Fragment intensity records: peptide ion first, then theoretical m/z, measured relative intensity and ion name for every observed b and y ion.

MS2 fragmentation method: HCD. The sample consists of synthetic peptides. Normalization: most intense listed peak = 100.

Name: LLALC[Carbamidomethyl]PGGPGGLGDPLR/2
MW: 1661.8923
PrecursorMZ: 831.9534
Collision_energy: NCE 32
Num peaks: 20
175.119 5 y1
227.175 22 b2
298.213 35 b3
385.256 41 y3
411.297 5 b4
441.246 2 y9(2+)
500.283 1 y4
546.793 17 y12(2+)
557.304 4 y5
571.327 2 b5
626.809 11 y13(2+)
727.410 2 y7
784.431 1 y8
881.484 10 y9
938.505 7 y10
995.527 8 y11
1092.580 100 y12
1252.610 26 y13
1365.694 6 y14
1436.731 5 y15

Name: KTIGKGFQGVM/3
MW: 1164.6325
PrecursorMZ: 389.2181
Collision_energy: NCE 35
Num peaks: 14
150.058 100 y1
230.150 7 b2
249.127 2 y2
293.190 1 b6(2+)
343.234 6 b3
366.724 5 b7(2+)
400.255 4 b4
430.753 2 b8(2+)
459.264 2 b9(2+)
528.350 3 b5
585.372 3 b6
732.440 2 b7
860.499 2 b8
917.520 3 b9

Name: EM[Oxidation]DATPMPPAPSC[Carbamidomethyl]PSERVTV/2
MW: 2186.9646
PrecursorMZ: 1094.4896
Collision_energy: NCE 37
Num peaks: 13
277.085 9 b2
392.112 11 b3
474.303 8 y4
566.277 9 y10(2+)
650.322 8 y12(2+)
698.848 99 y13(2+)
787.431 24 y7
1034.494 7 y9
1131.546 64 y10
1202.583 13 y11
1299.636 13 y12
1396.689 100 y13
1624.782 31 y15

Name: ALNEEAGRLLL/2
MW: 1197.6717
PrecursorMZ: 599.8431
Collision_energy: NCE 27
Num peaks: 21
132.102 39 y1
185.128 48 b2
245.186 40 y2
299.171 25 b3
421.212 33 b8(2+)
428.214 17 b4
477.754 34 b9(2+)
507.783 23 y9(2+)
514.371 6 y4
534.296 15 b10(2+)
557.257 8 b5
564.325 5 y10(2+)
571.393 58 y5
628.294 6 b6
642.430 84 y6
771.472 84 y7
841.416 22 b8
900.515 62 y8
954.500 84 b9
1014.558 100 y9
1067.584 26 b10

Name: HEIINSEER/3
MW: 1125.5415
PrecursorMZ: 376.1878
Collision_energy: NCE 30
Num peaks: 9
175.119 86 y1
267.109 95 b2
304.162 73 y2
304.164 73 b5(2+)
380.193 100 b3
433.204 35 y3
493.277 28 b4
520.236 57 y4
634.279 15 y5

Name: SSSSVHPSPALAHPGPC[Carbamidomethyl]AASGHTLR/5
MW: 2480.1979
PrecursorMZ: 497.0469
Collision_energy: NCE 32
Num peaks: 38
175.071 27 b2
175.119 15 y1
195.115 3 y5(3+)
263.658 12 y4(2+)
288.203 4 y2
292.169 6 y5(2+)
357.178 5 y10(3+)
371.204 5 y7(2+)
389.251 17 y3
406.722 4 y8(2+)
408.536 35 y12(3+)
454.223 7 y13(3+)
469.222 3 b10(2+)
486.738 6 y9(2+)
526.310 9 y4
535.264 31 y10(2+)
539.276 6 y16(3+)
561.283 3 b12(2+)
563.775 18 y11(2+)
571.627 36 y17(3+)
583.331 21 y5
585.263 4 b6
600.637 7 y18(3+)
612.301 95 y12(2+)
632.988 15 y19(3+)
670.363 41 y6
678.674 6 y20(3+)
680.831 9 y13(2+)
698.325 100 b22(3+)
716.349 6 y14(2+)
741.400 19 y7
772.891 5 y15(2+)
808.410 8 y16(2+)
812.437 11 y8
856.936 17 y17(2+)
900.452 6 y18(2+)
972.468 4 y9
1223.595 9 y12

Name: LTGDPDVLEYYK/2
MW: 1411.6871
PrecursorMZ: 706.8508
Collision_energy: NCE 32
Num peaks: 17
147.113 25 y1
215.139 58 b2
310.176 12 y2
387.187 20 b4
473.239 25 y3
513.761 36 y8(2+)
599.267 2 b6
602.282 22 y4
698.336 10 b7
715.366 26 y5
811.420 2 b8
814.435 19 y6
929.461 14 y7
1026.514 100 y8
1141.541 7 y9
1198.563 46 y10
1299.610 19 y11